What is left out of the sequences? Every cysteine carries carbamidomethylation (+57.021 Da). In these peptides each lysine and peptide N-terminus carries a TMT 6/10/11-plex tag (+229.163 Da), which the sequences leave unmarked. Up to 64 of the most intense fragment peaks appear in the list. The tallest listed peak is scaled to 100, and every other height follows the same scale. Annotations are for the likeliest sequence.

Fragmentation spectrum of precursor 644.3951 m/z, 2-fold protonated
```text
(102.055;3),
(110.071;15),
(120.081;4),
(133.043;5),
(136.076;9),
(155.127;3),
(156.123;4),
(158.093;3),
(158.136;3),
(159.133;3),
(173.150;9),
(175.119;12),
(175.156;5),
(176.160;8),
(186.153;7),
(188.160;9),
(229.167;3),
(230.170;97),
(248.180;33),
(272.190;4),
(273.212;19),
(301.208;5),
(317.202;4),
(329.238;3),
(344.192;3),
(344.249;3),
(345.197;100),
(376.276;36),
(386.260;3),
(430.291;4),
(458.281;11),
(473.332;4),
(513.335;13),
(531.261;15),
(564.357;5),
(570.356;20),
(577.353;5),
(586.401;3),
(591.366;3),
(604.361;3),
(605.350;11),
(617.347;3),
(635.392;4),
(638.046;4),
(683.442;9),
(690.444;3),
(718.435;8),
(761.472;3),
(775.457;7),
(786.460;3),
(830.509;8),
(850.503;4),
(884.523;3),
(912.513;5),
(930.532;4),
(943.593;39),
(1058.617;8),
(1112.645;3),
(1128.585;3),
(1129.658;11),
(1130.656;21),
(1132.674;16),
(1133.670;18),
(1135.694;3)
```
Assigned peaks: y1 (376.276), y2 (513.335), y3 (570.356), y4 (683.442), y5 (830.509), y6 (943.593), b1 (345.197), b2 (458.281), b3 (605.350), b4 (718.435), b5 (775.457), b6 (912.513), a1 (317.202), a2 (430.291), a3 (577.353), a6 (884.523), prec-H2O++ (635.392), H immonium (110.071), F immonium (120.081), whole tag (230.170)
Putative peptide: N(+0.98)LFLGHK - almost certain, 99%
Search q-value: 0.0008 | Precursor neutral mass: 1286.776 Da | Residues whose order the peaks leave open: none

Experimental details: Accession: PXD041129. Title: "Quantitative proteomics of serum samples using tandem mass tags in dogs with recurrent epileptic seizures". Sample species: Canis lupus. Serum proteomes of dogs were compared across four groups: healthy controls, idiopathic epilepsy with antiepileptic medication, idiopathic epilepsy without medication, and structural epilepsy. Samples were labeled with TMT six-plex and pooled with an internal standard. The sample: material: serum. Digestion: trypsin. Data were collected on Q Exactive.